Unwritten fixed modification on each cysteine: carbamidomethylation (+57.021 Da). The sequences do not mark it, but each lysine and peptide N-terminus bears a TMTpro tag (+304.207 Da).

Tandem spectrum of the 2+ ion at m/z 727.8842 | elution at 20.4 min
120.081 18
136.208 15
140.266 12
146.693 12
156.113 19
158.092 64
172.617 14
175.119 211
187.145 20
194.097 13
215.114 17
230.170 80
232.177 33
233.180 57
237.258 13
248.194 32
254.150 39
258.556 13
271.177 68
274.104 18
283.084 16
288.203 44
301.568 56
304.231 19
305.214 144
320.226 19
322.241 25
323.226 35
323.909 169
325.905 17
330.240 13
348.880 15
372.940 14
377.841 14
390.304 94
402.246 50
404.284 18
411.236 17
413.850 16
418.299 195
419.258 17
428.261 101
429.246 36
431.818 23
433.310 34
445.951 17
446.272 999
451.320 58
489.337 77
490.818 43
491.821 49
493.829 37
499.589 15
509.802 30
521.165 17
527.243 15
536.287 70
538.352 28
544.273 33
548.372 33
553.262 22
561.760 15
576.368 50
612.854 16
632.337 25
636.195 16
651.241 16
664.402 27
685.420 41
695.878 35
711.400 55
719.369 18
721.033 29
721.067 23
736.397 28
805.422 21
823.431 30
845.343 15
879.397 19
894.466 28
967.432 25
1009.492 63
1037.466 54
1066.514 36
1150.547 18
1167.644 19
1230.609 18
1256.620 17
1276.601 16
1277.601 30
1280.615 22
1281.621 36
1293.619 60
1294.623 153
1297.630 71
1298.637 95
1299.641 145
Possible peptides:
* LASCSADGTIR | 99%
Molecular formula: C53[13C]7H104N16[15N]2O21S | Theoretical neutral mass: 1453.7520 Da | Error: +1.3 ppm | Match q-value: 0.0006 | Measured neutral mass: 1453.754 Da | Order not shown by the fragments: none
Assignments: 175.119: y1, 288.203: y2, 446.272: y4, 632.337: y6, 719.369: y7, 879.397: y8, 1037.466: y10, 418.299: b1, 489.337: b2, 576.368: b3, 736.397: b4, 823.431: b5, 894.466: b6, 1009.492: b7, 1066.514: b8, 158.092: y1-NH3, 271.177: y2-NH3, 428.261: y4-H2O, 429.246: y4-NH3, 544.273: y5-NH3, 805.422: b5-H2O, 390.304: a1, 548.372: a3, 274.104: internal-SAD, 305.214: whole tag

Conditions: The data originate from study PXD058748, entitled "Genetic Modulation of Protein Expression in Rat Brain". The sample was prepared from Rattus norvegicus. Experimental condition: material: whole brain. The proteins were cleaved with trypsin. The spectra come from Orbitrap Fusion, and fragmentation was by HCD.